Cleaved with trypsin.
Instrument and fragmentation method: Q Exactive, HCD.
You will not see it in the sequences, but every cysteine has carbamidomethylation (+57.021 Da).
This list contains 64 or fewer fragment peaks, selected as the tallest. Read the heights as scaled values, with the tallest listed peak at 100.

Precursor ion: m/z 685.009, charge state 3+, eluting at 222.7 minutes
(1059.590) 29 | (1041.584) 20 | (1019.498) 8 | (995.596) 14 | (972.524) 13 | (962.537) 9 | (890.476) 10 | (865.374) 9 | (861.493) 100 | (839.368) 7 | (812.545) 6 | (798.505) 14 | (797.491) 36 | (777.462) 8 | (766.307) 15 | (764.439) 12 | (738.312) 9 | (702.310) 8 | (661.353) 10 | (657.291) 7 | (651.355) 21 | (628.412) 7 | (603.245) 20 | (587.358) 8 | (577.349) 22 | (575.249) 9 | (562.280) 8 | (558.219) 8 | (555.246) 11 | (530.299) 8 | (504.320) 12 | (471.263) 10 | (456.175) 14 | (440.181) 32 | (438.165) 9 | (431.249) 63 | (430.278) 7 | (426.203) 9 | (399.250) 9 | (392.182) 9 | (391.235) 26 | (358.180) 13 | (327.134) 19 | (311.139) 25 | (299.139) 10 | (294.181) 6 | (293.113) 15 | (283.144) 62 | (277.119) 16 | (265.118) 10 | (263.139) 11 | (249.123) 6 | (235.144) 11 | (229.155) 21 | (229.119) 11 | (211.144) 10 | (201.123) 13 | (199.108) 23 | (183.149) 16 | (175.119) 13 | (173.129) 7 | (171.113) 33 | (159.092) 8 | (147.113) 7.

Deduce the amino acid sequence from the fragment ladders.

The neutral mass calculated from the precursor m/z 685.009 and charge 3+ is 2052.005 Da.

y ions in order from the C-terminus, measured from water plus a proton (19.018):
y1 147.113: +128.095 = K
y2 294.181: +147.068 = F
y3 391.235: +97.054 = P
y4 504.320: +113.085 = L/I
y5 651.355: +147.035 = M(+15.99)
y6 764.439: +113.084 = L/I
y7 861.493: +97.054 = P
y8 962.537: +101.044 = T
y9 1059.590: +97.053 = P
Whole peptide (MH+) minus the last y ion: 993.42 = an open gap

The b-ion series, read from the N-terminus, with a start of 1.007 (one proton):
b2 311.139: +310.132 = a mass that would fit F + Y
b3 440.181: +129.042 = E
b4 603.245: +163.064 = Y
b5 766.307: +163.062 = Y
b6 865.374: +99.067 = V

From b 865.374, y 1059.590 and the neutral mass: 129.06 = E

The steps fix (310.132 Da)EYYVEPTPLM(+15.99)LPFK, where a mass stands for residues that they leave open. I and L are not distinguished.

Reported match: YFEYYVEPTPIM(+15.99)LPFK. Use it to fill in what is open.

- YF: calculated 310.132, observed 310.132
Its calculated mass is 2051.995 Da, and the precursor gives 2052.005.

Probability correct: 0.99
Ions assigned: y1 at 147.113, int. PT-CO at 171.113, int. PI-CO at 183.149, int. PT at 199.108, int. VE-CO at 201.123, int. PI at 211.144, int. VE at 229.119, int. YV-CO at 235.144, int. FE-CO at 249.123, int. YV at 263.139, int. EY-CO at 265.118, int. FE at 277.119, a2 at 283.144, int. EY at 293.113, y2 at 294.181, int. YY-CO at 299.139, b2 at 311.139, int. YY at 327.134, int. PIM(+15.99) at 358.180, y3 at 391.235, int. YVE at 392.182, y7-CH4SO 2+ at 399.250, int. YYV at 426.203, y7 2+ at 431.249, int. EYY-H2O at 438.165, b3 at 440.181, int. EYY at 456.175, int. PIM(+15.99)L at 471.263, y4 at 504.320, y9 2+ at 530.299, int. EYYV at 555.246, a4 at 575.249, y5-CH4SO at 587.358, b4 at 603.245, y5 at 651.355, a5 at 738.312, y6 at 764.439, b5 at 766.307, y7-CH4SO at 797.491, y7 at 861.493, b6 at 865.374, y8 at 962.537, y9-CH4SO at 995.596, y9-H2O at 1041.584, y9 at 1059.590